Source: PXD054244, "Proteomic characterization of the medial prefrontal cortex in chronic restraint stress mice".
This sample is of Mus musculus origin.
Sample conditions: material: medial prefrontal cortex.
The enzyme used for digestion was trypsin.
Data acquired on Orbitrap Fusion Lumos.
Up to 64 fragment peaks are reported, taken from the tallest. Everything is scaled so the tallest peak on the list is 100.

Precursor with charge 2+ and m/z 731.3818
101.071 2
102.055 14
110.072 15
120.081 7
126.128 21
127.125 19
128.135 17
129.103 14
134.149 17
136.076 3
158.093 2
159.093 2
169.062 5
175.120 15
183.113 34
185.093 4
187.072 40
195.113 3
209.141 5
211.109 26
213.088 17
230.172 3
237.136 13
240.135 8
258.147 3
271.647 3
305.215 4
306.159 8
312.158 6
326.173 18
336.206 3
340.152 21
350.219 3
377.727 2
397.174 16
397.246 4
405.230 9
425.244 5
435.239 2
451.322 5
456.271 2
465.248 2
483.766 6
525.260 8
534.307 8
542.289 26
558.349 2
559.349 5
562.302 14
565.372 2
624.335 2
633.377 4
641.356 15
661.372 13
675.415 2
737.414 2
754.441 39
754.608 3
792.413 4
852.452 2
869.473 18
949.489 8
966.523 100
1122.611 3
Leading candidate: Q[-17.0265]VEGVPDLVHVMR
Probability: 75%
Not ruled out: other (25%)
Precursor neutral mass: 1460.749 Da
Peak assignments: 966.523 is y8; 187.072 is EG internal; 754.441 is y6; 183.113 is a2; 211.109 is b2; 542.289 is y4; 340.152 is b3; 869.473 is y7; 326.173 is PDL internal; 213.088 is PD internal; 397.174 is b4; 175.120 is y1; 110.072 is Imm-H; 641.356 is y5; 562.302 is PDLVH internal; 102.055 is Imm-E; 237.136 is VH internal; 661.372 is PDLVHV internal; 405.230 is y3; 525.260 is y4-NH3; 306.159 is y2; 949.489 is y8-NH3; 483.766 is y8++; 312.158 is a3; 209.141 is VH-CO internal; 169.062 is EG-H2O internal; 425.244 is VPDL internal; 185.093 is PD-CO internal; 336.206 is VHV internal; 350.219 is LVH internal; 1122.611 is y10; 852.452 is y7-NH3; 624.335 is y5-NH3; 435.239 is y7++; 465.248 is DLVH internal; 377.727 is y6++; 158.093 is y1-NH3; 737.414 is y6-NH3